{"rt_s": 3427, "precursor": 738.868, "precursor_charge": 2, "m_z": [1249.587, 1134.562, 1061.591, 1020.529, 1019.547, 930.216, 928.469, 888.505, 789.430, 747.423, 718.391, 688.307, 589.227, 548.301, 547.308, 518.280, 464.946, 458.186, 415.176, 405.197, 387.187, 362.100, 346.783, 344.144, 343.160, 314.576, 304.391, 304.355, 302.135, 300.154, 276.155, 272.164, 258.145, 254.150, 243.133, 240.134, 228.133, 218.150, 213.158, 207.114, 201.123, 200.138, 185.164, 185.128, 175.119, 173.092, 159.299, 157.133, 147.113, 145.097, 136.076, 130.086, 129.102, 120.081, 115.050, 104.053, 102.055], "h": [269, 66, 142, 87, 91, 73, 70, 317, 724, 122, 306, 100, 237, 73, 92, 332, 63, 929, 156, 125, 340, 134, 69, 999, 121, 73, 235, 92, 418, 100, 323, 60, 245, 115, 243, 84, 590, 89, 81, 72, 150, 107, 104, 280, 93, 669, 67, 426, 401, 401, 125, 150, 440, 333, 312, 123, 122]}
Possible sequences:
- [+43.0058]-AIDDMVASLLEEK - 0.90
PTMs: carbamylation on the N-terminus
Chemical formula: C62H105N15O24S
Intensity explained: 63%
Cleavages seen: 11 of 12
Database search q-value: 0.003
From protein: Cytochrome b5 heme-binding domain-containing protein (PCOR1329_LOCUS17516, A0ABN9R4H5)
Position in protein: 401-413
Measured neutral mass: 1475.721 Da
Stretches of unproven order: S8-L9
Marked peaks: 147.113 y(1) +K, 276.155 y(2) +E, 405.197 y(3) +E, 518.280 y(4) +L, 718.391 y(6) +SL, 789.430 y(7) +A, 888.505 y(8) +V, 1019.547 y(9) +M, 1134.562 y(10) +D, 1249.587 y(11) +D, 115.050 b(1) +[+43.0058]-A, 228.133 b(2) +I, 343.160 b(3) +D, 458.186 b(4) +D, 589.227 b(5) +M, 688.307 b(6) +V, 129.102 y(1)-H2O, 130.086 y(1)-NH3, 258.145 y(2)-H2O, 387.187 y(3)-H2O, 200.138 a(2), 201.123 int SL, 243.133 int LE, 344.144 int IDD, 362.100 int DDM, 102.055 imm(E), 104.053 imm(M)

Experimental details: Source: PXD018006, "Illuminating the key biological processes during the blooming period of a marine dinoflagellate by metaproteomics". The sample was sourced from Prorocentrum donghaiense. Sample details: material: cells (field phytoplankton); setting: coastal sea, dinoflagellate bloom area; extract: tryptic peptides, high-pH reversed-phase fraction. Digestion of the proteins employed trypsin. Instrument: Q Exactive HF, HCD.